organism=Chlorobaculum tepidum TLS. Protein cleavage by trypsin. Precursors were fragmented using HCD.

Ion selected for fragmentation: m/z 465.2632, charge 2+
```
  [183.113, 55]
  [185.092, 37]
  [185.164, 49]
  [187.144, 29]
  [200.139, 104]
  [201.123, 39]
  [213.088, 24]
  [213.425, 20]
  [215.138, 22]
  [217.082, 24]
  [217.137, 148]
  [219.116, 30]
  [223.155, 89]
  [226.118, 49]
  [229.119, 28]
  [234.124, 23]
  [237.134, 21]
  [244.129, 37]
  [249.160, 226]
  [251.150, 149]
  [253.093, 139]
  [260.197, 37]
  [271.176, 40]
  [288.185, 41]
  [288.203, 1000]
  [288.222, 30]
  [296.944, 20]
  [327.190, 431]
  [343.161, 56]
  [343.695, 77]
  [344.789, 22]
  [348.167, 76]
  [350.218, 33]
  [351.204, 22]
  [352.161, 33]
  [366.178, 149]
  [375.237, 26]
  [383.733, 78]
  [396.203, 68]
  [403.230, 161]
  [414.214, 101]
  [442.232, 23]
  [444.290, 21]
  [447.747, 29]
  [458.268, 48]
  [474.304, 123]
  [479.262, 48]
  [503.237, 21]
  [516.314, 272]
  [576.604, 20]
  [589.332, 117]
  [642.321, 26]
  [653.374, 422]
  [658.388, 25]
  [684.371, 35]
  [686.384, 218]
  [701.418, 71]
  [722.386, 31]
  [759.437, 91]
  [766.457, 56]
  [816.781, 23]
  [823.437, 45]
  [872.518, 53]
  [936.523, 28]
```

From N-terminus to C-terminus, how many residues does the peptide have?
Its length is 7 residues.

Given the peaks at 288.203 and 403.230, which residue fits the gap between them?
Measured gap 115.027 versus residue mass 115.027: a match to aspartate (D).

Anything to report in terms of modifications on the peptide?
No modifications to list.

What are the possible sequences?
YLHLDLR
Confidence: 0.99

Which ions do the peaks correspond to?
- y2, 288.20
- y5++, 327.19
- y5, 653.37
- y4, 516.31
- a2, 249.16
- y3, 403.23
- HLD internal, 366.18
- LH internal, 251.15
- b3, 414.21
- LH-CO internal, 223.16
- y6++, 383.73
- b3-H2O, 396.20
- y6, 766.46
- LHLD internal, 479.26
- y2-NH3, 271.18
- LD-CO internal, 201.12
- LD internal, 229.12
- b5, 642.32

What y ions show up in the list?
y2, y3, y4, y5 and y6.

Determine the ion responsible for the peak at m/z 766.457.
The signal at m/z 766.457 is annotated y6: the last 6 residues (LHLDLR), charge 1+.

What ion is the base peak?
The peak at m/z 288.203 is the ion y2, which here means the last 2 residues (LR), charge 1+.

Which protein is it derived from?
succinate dehydrogenase (CT2042, Q8KAV9), residues 302 to 308.